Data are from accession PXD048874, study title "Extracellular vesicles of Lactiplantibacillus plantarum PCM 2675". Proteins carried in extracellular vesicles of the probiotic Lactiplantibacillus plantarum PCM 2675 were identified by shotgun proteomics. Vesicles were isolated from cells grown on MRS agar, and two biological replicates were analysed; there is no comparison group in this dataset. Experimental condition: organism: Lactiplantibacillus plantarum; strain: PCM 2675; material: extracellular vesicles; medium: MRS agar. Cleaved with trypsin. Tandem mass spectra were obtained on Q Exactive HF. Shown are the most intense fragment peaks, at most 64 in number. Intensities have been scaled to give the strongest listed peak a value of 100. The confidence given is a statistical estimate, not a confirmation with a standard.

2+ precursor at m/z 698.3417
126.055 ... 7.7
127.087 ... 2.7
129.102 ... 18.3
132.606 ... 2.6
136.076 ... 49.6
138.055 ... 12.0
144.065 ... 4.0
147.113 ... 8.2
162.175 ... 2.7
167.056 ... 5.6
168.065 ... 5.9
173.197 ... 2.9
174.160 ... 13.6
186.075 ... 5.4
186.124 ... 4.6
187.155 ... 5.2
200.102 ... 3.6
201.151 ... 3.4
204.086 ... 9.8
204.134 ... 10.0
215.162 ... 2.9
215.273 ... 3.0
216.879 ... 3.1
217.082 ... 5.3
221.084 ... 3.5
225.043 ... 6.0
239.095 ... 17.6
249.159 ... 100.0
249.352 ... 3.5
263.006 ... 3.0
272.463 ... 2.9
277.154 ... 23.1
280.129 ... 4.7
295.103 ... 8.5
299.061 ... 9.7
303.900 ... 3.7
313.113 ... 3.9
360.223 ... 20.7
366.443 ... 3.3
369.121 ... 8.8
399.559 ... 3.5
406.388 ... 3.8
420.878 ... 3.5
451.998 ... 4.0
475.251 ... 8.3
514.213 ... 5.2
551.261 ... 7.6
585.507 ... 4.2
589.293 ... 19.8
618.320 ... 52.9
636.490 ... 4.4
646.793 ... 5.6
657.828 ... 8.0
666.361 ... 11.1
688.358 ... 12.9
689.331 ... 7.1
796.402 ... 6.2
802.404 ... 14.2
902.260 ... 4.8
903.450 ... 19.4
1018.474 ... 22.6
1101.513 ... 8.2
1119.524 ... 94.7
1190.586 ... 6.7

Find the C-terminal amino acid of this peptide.
The residue is lysine (K).

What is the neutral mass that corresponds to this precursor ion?
The m/z less the proton mass (1.00728), all multiplied by 2, is 1394.669 Da.

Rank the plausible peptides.
YITDTNVNDGVGK (very high, 99%)

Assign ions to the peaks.
y1 (147.113); y2 (204.134); y4 (360.223); y5 (475.251); y6 (589.293); y7 (688.358); y8 (802.404); y9 (903.450); y10 (1018.474); y11 (1119.524); b2 (277.154); y1-H2O (129.102); y2-H2O (186.124); y11-H2O (1101.513); y11-H2O++ (551.261); a2 (249.159); parent-H2O++ (689.331); internal TD (217.082); immonium Y (136.076)

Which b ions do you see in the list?
b2.

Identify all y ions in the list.
y1, y2, y4, y5, y6, y7, y8, y9, y10 and y11.

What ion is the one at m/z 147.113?
m/z 147.113, ion y1, the last residue (K), charge 1+.

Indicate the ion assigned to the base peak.
It is a2 at m/z 249.159: the first 2 residues (YI), charge 1+, minus CO.